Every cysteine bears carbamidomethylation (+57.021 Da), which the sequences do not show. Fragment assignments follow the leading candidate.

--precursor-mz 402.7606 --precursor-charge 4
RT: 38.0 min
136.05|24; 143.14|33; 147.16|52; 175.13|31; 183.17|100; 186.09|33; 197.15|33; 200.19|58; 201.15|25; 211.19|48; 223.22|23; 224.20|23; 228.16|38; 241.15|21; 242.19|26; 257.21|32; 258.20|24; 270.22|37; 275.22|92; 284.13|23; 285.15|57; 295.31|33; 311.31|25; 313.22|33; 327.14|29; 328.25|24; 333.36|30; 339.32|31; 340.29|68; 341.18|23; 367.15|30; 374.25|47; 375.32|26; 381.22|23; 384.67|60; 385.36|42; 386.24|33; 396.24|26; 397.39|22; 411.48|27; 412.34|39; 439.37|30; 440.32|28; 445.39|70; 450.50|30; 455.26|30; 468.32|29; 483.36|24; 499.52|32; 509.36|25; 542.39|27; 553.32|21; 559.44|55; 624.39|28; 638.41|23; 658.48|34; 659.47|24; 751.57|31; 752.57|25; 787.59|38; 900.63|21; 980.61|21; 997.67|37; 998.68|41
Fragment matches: 147.16 = y1 +K | 275.22 = y2 +K | 374.25 = y3 +V | 445.39 = y4 +A | 223.22 = y4 2+ | 559.44 = y5 +N | 658.48 = y6 +V | 787.59 = y7 +E | 900.63 = y8 +L | 997.67 = y9 +P | 499.52 = y9 2+ | 333.36 = y9 3+ | 200.19 = b2 +AK | 313.22 = b3 +L | 483.36 = b5 +GL | 242.19 = b5 2+ | 411.48 = b8 2+ +KPL | 257.21 = y2-H2O | 542.39 = y5-NH3 | 980.61 = y9-NH3 | 183.17 = b2-NH3
Best match: AKLGLKPLEVNAVKK (almost certain)
Mods: none | Chemical formula: C74H134N20O19 | Monoisotopic mass: 1607.0134 Da | Mass error: -0.1 ppm | Matched intensity: 39% | Organism: Mus musculus | Observed mass: 1607.013 Da

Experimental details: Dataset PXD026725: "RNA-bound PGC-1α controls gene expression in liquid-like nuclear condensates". The specimen is from Mus musculus. Proteins were proteolysed with trypsin. Fragment masses are of low resolution, good to about 0.5 m/z.